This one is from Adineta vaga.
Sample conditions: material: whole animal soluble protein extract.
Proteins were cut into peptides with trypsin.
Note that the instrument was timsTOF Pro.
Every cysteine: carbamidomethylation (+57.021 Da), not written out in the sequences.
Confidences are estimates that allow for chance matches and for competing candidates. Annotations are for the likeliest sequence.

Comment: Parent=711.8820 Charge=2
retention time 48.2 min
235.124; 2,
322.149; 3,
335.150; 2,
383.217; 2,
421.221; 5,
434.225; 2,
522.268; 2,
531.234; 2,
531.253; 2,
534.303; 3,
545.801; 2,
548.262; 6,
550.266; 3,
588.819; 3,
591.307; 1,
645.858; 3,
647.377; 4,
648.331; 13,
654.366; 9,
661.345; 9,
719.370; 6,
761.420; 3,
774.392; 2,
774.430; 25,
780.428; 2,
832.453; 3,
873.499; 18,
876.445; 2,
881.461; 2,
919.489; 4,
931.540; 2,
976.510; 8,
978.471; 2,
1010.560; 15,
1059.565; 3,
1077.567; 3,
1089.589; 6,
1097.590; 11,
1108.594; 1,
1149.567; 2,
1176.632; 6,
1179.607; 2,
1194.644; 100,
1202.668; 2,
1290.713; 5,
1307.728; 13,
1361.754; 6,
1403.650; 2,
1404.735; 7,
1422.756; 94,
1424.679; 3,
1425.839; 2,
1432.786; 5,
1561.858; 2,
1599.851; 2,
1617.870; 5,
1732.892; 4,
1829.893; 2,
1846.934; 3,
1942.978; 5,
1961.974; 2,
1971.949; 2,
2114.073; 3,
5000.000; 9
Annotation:
335.15  y2 +CR
548.26  y4 +NV
661.35  y5 +I
774.43  y6 +L
873.50  y7 +V
1010.56  y8 +H
1097.59  y9 +S
1194.64  y10 +P
1307.73  y11 +I
654.37  y11++
550.27  b5
531.23  y4-NH3
1176.63  y10-H2O
588.82  y10-H2O++
645.86  y11-NH3++
522.27  a5
1422.76  precursor
322.15  internal PSH
421.22  internal PSHV
534.30  internal PSHVL
Assignment: DIPSHVLINVCR, probability 99%
Modified residues: only the fixed ones
Formula: C61H103N19O18S
Precursor error: +3.2 ppm
Backbone bonds with an ion: 9 of 11